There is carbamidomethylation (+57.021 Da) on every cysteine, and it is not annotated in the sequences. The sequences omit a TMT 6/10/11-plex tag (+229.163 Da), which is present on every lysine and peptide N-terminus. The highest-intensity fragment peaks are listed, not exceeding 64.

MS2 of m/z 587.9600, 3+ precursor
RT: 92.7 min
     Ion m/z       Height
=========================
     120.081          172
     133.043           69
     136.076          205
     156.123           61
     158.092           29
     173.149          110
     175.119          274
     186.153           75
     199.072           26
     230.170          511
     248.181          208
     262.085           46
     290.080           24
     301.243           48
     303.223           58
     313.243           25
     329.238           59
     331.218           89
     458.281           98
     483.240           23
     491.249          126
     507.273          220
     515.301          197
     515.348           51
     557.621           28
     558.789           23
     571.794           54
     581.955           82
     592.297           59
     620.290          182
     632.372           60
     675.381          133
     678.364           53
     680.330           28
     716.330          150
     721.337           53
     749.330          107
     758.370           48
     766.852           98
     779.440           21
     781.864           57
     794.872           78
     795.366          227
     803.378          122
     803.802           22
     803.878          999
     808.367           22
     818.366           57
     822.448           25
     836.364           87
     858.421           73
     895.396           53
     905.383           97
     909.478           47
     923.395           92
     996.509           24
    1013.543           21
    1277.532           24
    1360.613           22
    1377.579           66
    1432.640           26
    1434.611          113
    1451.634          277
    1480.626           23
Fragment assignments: y1 +R 175.119, y6 1013.543, y6²⁺ 507.273, y7²⁺ +E 571.794, y9²⁺ +CE 716.330, b1 +T 331.218, b2 +C 491.249, b3 +E 620.290, b4 +E 749.330, b5 +S 836.364, b6 +S 923.395, y1-NH3 158.092, y2-NH3 515.348, y3-NH3 675.381, y4-NH3 822.448, y5-NH3 909.478, y6-NH3 996.509, b6-H2O 905.383, a1 303.223, a3 592.297, a4 721.337, a5 808.367, a6 895.396, precursor-H2O³⁺ 581.955, imm. F 120.081, imm. C(cam) 133.043, whole tag 230.170
Interpretation: TCEESSFCKR, very high, 99%
Modifications: only the fixed ones
Elemental formula: C67[13C]8H122N18[15N]2O24S2
Bonds covered: 7 of 9
Protein match: Neutral alpha-glucosidase AB (GANAB, Q14697)
Location: 40-49
Organism: Homo sapiens

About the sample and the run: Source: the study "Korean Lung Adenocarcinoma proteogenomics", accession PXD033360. The sample was obtained from Homo sapiens. The sample: material: lung tissue; clinical group: never-smoker lung adenocarcinoma without EGFR or ALK alteration; extract: tryptic peptides, high-pH reversed-phase fraction, global proteome; fraction: 11. The digestion used trypsin. MS2 spectra: HCD, acquired on Q Exactive.